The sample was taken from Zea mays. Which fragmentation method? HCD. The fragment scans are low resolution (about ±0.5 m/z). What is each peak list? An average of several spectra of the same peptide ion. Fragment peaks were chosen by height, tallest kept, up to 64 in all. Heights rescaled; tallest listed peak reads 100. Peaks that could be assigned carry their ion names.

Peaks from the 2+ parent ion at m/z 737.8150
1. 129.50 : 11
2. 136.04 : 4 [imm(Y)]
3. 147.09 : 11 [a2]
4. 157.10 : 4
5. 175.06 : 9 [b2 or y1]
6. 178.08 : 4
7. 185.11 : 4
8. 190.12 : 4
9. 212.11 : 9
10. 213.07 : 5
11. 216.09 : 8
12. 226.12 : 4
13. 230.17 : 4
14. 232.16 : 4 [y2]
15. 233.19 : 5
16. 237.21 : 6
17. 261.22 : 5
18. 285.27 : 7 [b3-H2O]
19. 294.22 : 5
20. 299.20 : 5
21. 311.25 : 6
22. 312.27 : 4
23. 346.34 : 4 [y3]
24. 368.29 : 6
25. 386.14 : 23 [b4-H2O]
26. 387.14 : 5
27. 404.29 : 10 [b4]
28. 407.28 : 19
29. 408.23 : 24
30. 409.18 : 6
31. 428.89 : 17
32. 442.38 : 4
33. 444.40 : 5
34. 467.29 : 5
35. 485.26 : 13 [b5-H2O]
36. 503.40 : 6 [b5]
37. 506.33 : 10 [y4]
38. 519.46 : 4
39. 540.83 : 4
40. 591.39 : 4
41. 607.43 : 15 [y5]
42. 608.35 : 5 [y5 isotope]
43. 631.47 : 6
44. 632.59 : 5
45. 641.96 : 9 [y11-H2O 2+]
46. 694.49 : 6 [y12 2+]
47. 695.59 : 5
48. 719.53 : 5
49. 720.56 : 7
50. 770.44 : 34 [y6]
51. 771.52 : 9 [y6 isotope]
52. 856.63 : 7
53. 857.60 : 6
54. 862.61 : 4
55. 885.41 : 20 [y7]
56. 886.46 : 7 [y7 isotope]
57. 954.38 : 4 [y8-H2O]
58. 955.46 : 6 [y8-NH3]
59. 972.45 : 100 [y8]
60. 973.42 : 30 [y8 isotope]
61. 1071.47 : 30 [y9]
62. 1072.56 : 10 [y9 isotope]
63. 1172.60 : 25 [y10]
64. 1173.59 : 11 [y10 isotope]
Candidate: SSQTVSDYTC[+57.0215]NGR
Confidence: high
PTMs: carbamidomethylation on C10
Monoisotopic mass: 1473.6154 Da
Explained intensity: 64%